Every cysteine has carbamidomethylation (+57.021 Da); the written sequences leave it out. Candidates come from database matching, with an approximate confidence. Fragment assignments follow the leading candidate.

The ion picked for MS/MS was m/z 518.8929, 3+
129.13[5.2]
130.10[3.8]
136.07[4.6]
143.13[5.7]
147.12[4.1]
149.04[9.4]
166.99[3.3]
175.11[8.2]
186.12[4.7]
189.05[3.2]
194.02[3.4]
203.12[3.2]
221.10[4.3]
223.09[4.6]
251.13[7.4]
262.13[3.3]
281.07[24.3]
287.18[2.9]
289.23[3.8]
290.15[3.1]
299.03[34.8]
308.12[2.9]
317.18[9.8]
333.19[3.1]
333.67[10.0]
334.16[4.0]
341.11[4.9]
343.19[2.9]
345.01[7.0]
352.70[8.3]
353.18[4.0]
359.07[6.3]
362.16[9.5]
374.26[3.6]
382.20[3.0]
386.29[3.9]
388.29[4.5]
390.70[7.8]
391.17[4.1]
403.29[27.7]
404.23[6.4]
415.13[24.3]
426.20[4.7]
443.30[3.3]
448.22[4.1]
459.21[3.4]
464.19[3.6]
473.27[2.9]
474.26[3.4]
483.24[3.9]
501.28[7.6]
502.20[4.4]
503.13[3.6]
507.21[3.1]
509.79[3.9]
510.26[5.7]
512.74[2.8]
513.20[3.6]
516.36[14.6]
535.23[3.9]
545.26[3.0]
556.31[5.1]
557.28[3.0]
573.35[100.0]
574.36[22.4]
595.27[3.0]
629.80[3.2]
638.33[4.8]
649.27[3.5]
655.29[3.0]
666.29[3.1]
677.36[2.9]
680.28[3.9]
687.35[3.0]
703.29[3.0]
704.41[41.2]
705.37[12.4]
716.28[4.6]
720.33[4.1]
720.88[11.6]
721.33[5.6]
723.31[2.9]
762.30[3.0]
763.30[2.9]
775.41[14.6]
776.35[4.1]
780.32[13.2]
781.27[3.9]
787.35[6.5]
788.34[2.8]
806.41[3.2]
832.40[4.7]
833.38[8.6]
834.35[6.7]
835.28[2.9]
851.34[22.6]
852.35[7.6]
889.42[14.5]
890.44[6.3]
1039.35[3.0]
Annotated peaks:
- 175.11: y1 +R
- 403.29: y3 +NN
- 516.36: y4 +I
- 573.35: y5 +G
- 704.41: y6 +M
- 352.70: y6^2
- 775.41: y7 +A
- 832.40: y8 +G
- 889.42: y9 +G
- 189.05: b2 +MG
- 317.18: b3 +Q
- 448.22: b4 +M
- 666.29: b6 +AM(ox)
- 333.67: b6^2
- 723.31: b7 +G
- 362.16: b7^2
- 780.32: b8 +G
- 851.34: b9 +A
- 1039.35: b11 +MG
- 299.03: b3-H2O
- 649.27: b6-NH3
- 833.38: b9-H2O
- 404.23: y3 M+1
- 574.36: y5 M+1
- 705.37: y6 M+1
- 776.35: y7 M+1
- 781.27: b8 M+1
- 852.35: b9 M+1
- 890.44: y9 M+1
Possible peptides:
1) MGQMAM(ox)GGAMGINNR (prob. 50%)
2) MGQM(ox)AMGGAMGINNR (prob. 35%)
3) M(ox)GQMAMGGAMGINNR (prob. 10%)
The fragments leave the site open.
From protein: Non-POU domain-containing octamer-binding protein (NONO, Q15233)
Protein's organism: Homo sapiens
Observed mass: 1553.657 Da

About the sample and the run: Species of origin: Homo sapiens. The protein sample was treated with trypsin for digestion. Precursors were fragmented using HCD; instrument: Orbitrap Fusion Lumos. Low-resolution MS/MS; allow 0.5 m/z on fragment masses.